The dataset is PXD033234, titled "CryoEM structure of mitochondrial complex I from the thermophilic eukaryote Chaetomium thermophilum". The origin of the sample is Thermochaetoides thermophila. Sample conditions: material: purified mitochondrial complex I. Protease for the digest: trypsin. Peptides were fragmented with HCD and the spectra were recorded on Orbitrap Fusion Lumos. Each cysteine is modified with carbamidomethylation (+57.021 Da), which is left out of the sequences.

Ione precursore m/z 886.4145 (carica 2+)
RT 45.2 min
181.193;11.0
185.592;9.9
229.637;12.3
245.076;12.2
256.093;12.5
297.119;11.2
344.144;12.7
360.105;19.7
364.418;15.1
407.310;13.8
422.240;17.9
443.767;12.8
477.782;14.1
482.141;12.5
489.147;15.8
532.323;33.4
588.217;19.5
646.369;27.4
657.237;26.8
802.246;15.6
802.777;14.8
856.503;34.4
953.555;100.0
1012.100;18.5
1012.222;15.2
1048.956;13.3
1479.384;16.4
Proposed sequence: [+42.0106]-GSSSDDNNPPINPFIR [90%]
Modifications: acetylation on the N-terminus | Formula: C75H114N22O28 | Mass error: -1.6 ppm | Observed mass: 1770.814 Da | Stretches of unproven order: G1-N8, P10-I11, P13-R16
Fragment assignments:
181.193;11.0 "?"
185.592;9.9 "?"
229.637;12.3 "?"
245.076;12.2 "?"
256.093;12.5 "b3-H2O"
297.119;11.2 "?"
344.144;12.7 "?"
360.105;19.7 "?"
364.418;15.1 "?"
407.310;13.8 "?"
422.240;17.9 "int NPPI"
443.767;12.8 "?"
477.782;14.1 "?"
482.141;12.5 "?"
489.147;15.8 "?"
532.323;33.4 "y4"
588.217;19.5 "?"
646.369;27.4 "y5"
657.237;26.8 "?"
802.246;15.6 "b8-NH3"
802.777;14.8 "?"
856.503;34.4 "y7"
953.555;100.0 "y8"
1012.100;18.5 "?"
1012.222;15.2 "?"
1048.956;13.3 "?"
1479.384;16.4 "?"